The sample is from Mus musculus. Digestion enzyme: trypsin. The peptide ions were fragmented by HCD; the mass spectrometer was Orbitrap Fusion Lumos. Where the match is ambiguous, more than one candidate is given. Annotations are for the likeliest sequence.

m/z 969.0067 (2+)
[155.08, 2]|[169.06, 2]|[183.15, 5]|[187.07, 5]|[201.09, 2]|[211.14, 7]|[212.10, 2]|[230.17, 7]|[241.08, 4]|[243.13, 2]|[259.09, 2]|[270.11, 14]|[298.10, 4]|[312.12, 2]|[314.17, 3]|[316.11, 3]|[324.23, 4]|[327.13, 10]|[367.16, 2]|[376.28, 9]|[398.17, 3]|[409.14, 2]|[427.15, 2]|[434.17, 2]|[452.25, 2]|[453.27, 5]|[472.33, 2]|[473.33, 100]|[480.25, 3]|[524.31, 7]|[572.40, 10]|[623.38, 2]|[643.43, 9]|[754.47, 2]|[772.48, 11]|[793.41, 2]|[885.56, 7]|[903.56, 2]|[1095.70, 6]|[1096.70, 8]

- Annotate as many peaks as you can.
  m/z 376.28: y1
m/z 473.33: y2
m/z 572.40: y3
m/z 643.43: y4
m/z 772.48: y5
m/z 885.56: y6
m/z 1095.70: y8
m/z 187.07: b2
m/z 316.11: b3
m/z 754.47: y5-H2O
m/z 169.06: b2-H2O
m/z 298.10: b3-H2O
m/z 427.15: b4-H2O
m/z 155.08: internal GP
m/z 183.15: internal PL-CO
m/z 201.09: internal EA
m/z 211.14: internal PL
m/z 212.10: internal GPG
m/z 241.08: internal EE-H2O
m/z 243.13: internal LE
m/z 259.09: internal EE
m/z 270.11: internal PGD
m/z 314.17: internal LEA
m/z 324.23: internal PLL
m/z 327.13: internal GPGD
m/z 367.16: internal PGDP
m/z 453.27: internal PLLE
m/z 480.25: internal PGDPL
m/z 524.31: internal PLLEA
m/z 623.38: internal PLLEAV
m/z 230.17: whole tag
m/z 1096.70: y8 isotope

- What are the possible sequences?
  EGEEAGPGDPLLEAVPK[+229.1629], firm

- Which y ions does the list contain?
  y1, y2, y3, y4, y5, y6 and y8.

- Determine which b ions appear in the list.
  b2 and b3.

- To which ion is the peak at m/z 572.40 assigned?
  m/z 572.40 is y3: the last 3 residues (VPK), charge 1+.